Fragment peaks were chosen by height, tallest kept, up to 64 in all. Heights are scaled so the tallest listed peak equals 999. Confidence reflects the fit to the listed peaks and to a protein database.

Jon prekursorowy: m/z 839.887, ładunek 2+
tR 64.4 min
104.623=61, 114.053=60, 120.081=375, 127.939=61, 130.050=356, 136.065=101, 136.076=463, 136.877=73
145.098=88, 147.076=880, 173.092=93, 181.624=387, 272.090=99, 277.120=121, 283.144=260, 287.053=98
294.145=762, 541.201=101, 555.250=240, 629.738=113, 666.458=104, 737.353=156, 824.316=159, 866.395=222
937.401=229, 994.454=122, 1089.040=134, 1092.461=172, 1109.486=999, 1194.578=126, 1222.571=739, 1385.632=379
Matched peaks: y1 +Q 147.08, y2 +F 294.15, b2 +TA 173.09, b7 737.35, b8 +E 866.40, b9 +Q 994.45, b10 +D 1109.49, b10^2+ 555.25, b11 +I 1222.57, b12 +Y 1385.63, y1-NH3 130.05, y2-NH3 277.12, b10-NH3 1092.46, a2 145.10, a11 1194.58, immonium F 120.08, immonium Y 136.08
Candidate peptides: {"TALANEHEQDIYFQ": 0.99}
PTMs: none
Formula: C74H107N19O26
Theoretical neutral mass: 1677.7635 Da
Bond coverage: 8 of 13
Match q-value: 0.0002
Cleavage: one end was not made by the enzyme

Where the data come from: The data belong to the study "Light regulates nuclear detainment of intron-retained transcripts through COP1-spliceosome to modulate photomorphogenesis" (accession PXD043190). The material is from Arabidopsis thaliana. Recorded for this sample: genotype: DCS2 overexpression (YFP tag); treatment: immunoprecipitation bait DCS2 (YFP tag). Proteins were subjected to digestion with trypsin. Instrument and fragmentation method: Orbitrap Fusion, HCD.